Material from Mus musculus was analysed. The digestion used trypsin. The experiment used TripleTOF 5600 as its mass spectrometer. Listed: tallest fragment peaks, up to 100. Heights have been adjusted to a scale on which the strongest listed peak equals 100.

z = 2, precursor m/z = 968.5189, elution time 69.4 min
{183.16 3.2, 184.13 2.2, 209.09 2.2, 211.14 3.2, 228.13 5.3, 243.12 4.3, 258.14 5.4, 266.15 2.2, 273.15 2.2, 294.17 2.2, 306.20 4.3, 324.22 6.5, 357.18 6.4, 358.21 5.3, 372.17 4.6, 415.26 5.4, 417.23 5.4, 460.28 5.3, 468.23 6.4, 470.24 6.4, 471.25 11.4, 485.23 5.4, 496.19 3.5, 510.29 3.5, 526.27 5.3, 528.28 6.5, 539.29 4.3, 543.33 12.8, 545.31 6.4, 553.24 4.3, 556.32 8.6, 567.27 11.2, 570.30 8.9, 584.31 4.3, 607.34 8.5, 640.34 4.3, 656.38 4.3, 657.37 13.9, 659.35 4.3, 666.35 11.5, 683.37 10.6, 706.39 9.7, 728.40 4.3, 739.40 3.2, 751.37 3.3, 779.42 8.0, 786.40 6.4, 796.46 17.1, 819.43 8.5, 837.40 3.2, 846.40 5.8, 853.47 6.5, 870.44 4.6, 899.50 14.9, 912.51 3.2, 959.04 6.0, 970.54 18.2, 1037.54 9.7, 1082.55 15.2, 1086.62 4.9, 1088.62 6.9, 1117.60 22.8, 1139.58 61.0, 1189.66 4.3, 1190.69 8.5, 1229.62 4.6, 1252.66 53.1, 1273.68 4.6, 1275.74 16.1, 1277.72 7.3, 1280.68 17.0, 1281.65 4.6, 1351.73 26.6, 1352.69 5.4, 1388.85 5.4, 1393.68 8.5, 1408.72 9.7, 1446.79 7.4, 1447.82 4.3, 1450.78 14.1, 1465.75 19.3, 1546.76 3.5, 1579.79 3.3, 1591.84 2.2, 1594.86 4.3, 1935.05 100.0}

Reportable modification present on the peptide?
No.

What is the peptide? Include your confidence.
LPIFGQYFALENPGTIR (highly likely, 95%)

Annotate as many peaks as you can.
b2: 211.14
internal-LEN: 357.18
internal-PIF: 358.21
y5: 543.33
y6-NH3: 640.34
b6: 656.38
y6: 657.37
y7: 786.40
y8: 899.50
y9: 970.54
b9: 1037.54
y10: 1117.60
y11: 1280.68
y12: 1408.72
y13: 1465.75

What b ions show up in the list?
b2, b6 and b9.

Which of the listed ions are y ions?
y5, y6, y7, y8, y9, y10, y11, y12 and y13.